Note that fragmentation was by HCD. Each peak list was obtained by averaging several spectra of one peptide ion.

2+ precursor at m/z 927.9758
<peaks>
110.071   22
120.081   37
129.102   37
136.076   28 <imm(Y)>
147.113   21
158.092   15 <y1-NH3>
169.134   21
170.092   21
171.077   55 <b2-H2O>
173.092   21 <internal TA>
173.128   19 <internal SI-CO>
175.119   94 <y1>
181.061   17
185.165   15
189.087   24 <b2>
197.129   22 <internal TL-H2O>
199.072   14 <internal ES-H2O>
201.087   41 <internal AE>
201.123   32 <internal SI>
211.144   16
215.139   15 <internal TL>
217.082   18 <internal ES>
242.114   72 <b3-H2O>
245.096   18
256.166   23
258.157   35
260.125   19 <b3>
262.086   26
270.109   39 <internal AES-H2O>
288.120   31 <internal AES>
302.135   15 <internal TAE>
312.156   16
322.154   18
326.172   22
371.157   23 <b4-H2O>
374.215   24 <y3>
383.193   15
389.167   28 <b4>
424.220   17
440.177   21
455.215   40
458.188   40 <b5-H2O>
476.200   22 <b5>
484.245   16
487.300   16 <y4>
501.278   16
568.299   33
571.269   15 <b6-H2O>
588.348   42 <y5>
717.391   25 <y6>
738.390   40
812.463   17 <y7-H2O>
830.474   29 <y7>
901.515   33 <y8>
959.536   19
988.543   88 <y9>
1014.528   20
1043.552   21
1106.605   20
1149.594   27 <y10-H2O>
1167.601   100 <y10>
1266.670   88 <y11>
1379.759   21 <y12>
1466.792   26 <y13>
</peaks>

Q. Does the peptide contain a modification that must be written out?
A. Yes, it is modified: oxidation on Y8.

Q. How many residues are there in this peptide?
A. 17 amino acid residues.

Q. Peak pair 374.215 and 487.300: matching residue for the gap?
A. They sit 113.085 apart, and that matches leucine or isoleucine (L/I) (residue mass 113.084).

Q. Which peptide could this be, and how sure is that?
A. STAESIVY[+15.9949]SALETLAQR 99%

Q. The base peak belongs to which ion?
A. The peak at m/z 1167.601 belongs to y10, i.e. the last 10 residues (YSALETLAQR), charge 1+.

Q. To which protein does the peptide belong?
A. Small ribosomal subunit protein uS7 (rpsG, P02359), residues 37 to 53.

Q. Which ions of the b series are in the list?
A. b2, b3, b4 and b5.